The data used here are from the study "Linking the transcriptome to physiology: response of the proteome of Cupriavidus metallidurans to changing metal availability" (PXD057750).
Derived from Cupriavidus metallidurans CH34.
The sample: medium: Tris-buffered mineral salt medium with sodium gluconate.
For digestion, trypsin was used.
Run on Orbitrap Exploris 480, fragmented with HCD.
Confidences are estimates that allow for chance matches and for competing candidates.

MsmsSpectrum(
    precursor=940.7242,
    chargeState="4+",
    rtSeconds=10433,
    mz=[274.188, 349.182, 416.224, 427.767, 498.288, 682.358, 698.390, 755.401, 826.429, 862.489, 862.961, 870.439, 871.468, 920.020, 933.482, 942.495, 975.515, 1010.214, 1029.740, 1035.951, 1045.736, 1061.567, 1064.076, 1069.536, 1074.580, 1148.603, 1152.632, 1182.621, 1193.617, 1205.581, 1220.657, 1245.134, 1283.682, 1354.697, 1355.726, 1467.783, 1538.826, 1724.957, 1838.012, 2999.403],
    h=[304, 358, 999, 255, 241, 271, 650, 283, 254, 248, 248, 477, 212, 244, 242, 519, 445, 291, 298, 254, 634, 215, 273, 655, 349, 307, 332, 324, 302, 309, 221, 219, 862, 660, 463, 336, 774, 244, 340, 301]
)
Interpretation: LAALEGAEAC(+57.02)M(+15.99)ATASGMSAILSVALATLQAGDHLVSSR [possible]; or LAALEGAEAC(+57.02)MATASGM(+15.99)SAILSVALATLQAGDHLVSSR [possible]
These differ only in where the modification sits.
Measured neutral mass: 3758.868 Da
Marked peaks under the best match: 349.182 is y3, 498.288 is b5, 698.390 is y6, 755.401 is b8, 826.429 is b9, 862.961 is y17 2+, 870.439 is y8, 1069.536 is y10, 1182.621 is y11, 1283.682 is y12, 1354.697 is y13, 1467.783 is y14, 1538.826 is y15, 1724.957 is y17, 1838.012 is y18